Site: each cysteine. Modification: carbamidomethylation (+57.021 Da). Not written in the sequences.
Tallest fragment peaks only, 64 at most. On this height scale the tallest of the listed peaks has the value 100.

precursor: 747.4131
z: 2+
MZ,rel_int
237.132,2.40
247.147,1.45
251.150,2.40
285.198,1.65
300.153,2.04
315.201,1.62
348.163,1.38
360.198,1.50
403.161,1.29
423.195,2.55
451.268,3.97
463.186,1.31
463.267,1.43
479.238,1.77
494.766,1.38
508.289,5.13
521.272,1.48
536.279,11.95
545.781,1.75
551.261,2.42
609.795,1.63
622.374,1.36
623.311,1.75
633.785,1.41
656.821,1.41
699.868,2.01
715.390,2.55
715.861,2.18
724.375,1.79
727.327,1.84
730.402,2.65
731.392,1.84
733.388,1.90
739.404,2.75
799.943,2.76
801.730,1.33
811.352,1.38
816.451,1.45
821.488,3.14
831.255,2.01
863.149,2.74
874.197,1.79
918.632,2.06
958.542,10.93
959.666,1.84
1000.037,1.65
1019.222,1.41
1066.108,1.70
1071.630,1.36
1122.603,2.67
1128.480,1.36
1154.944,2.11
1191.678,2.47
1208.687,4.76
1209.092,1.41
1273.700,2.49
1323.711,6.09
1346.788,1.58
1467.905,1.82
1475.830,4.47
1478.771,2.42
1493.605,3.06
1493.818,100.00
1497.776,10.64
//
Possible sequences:
#1 GLDHLHSLGIIYR | 98%
Molecular formula: C68H108N20O18
Share of listed intensity explained: 58%
Cleavages seen: 6 of 12
Protein match: Ribosomal protein S6 kinase alpha-1 (Rps6ka1, P18653)
Observed mass: 1492.812 Da
Specificity: one end was not made by the enzyme
Residues whose order the peaks leave open: G1-L2, S7-I10, I11-R13
Marked peaks:
* 423.195 = b_4
* 451.268 = y_3
* 508.289 = a_5
* 536.279 = b_5
* 821.488 = y_7
* 958.542 = y_8
* 1071.630 = y_9
* 1191.678 = y_10-NH3
* 1208.687 = y_10
* 1323.711 = y_11
* 1493.818 = precursor

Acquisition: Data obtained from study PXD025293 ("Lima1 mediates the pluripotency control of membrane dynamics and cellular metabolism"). The analysed material came from Mus musculus. Conditions of this sample: treatment: proximity-dependent biotinylation of Lima1 interactors; extract: anti-biotin antibody enrichment of biotinylated peptides. The proteins were cleaved with trypsin. Spectra from timsTOF Pro. Processing: isotope clusters collapsed and converted to charge 1; other peaks left as measured.